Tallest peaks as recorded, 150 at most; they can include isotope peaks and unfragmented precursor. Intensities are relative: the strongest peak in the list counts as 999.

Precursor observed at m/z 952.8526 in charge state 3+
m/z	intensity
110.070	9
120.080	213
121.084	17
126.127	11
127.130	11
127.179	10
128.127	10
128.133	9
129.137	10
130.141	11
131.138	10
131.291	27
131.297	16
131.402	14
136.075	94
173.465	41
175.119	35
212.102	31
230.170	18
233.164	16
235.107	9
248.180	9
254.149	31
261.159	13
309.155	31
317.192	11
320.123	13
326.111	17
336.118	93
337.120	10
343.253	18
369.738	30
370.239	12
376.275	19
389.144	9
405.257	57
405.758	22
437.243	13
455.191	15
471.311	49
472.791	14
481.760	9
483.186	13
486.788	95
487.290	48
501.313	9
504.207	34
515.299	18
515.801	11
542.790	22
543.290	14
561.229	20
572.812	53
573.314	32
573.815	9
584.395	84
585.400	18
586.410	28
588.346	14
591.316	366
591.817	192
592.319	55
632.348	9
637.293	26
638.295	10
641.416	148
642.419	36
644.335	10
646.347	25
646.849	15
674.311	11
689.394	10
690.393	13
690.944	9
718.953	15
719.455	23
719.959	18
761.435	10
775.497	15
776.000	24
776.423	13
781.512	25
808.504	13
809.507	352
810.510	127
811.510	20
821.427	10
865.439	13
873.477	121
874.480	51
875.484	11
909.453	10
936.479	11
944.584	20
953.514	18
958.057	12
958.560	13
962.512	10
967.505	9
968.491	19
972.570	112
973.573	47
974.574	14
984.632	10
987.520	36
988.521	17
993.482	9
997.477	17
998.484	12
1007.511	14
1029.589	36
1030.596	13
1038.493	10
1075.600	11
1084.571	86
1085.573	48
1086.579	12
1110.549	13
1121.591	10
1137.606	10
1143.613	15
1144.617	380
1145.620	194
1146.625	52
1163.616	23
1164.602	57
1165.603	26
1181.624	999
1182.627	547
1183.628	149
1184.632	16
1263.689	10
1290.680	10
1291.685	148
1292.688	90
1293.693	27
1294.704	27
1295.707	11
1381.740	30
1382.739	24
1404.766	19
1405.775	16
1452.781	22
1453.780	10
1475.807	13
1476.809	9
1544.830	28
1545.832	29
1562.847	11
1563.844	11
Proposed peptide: (tmt)-LQLGPAYGDFLASLPPNPSTSALAAR
Certainty: 99%
PTMs: a TMT 6/10/11-plex tag on the N-terminus; Chemical formula: C127[13C]4H207N32[15N]O38; Theoretical neutral mass: 2855.5384 Da; Error: -0.9 ppm; Matched intensity: 83%; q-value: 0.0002; Protein match: V-type proton ATPase subunit (CTHT_0006530, G0RYF7); Location: 44-69; Organism: Chaetomium thermophilum; Stretches of unproven order: P5-A6, A22-L23
Annotated peaks:
120.080: Imm-F
121.084: Imm-F isotope
126.127: reporter ion
127.130: reporter ion
128.127: reporter ion
128.133: reporter ion
129.137: reporter ion
130.141: reporter ion
131.138: reporter ion
136.075: Imm-Y
175.119: y1+
212.102: int PN
230.170: cleaved tag
233.164: int FL-CO
235.107: int AY
261.159: int FL
309.155: int PPN
317.192: y3+
320.123: int GDF
336.118: int YGD
337.120: int YGD isotope
343.253: b1+
437.243: y9++
471.311: b2+
483.186: int YGDF
501.313: y5+
504.207: int PAYGD
542.790: y11++
543.290: y11++ isotope
584.395: b3+
585.400: b3+ isotope
588.346: y6+
591.316: y12++
591.817: y12++ isotope
592.319: y12++ 2nd isotope
641.416: b4+
642.419: b4+ isotope
689.394: y7+
776.423: y8+
781.512: a6+
809.507: b6+
810.510: b6+ isotope
811.510: b6+ 2nd isotope
873.477: y9+
874.480: y9+ isotope
875.484: y9+ 2nd isotope
972.570: b7+
973.573: b7+ isotope
974.574: b7+ 2nd isotope
987.520: y10+
988.521: y10+ isotope
1029.589: b8+
1030.596: b8+ isotope
1084.571: y11+
1085.573: y11+ isotope
1086.579: y11+ 2nd isotope
1144.617: b9+
1145.620: b9+ isotope
1146.625: b9+ 2nd isotope
1163.616: y12-H2O+
1164.602: y12-NH3+
1165.603: y12-NH3+ isotope
1181.624: y12+
1182.627: y12+ isotope
1183.628: y12+ 2nd isotope
1184.632: y12+ 3rd isotope
1263.689: a10+
1291.685: b10+
1292.688: b10+ isotope
1293.693: b10+ 2nd isotope
1294.704: b10+ 3rd isotope
1381.740: y14+
1382.739: y14+ isotope
1404.766: b11+
1405.775: b11+ isotope
1452.781: y15+
1453.780: y15+ isotope
1475.807: b12+
1476.809: b12+ isotope
1544.830: b13-H2O+
1545.832: b13-H2O+ isotope
1562.847: b13+
1563.844: b13+ isotope

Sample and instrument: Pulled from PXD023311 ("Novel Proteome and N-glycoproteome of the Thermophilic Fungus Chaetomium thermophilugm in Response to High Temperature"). This one is from Thermochaetoides thermophila. Experimental condition: strain: CGMCC 3.17990; material: mycelium; medium: CCM medium; time: 3 days growth; temperature: 30, 50 and 55 °C mixed in one TMT set; fraction: 10. Peptides were produced with trypsin as the protease. Data were collected with HCD fragmentation on Q Exactive Plus.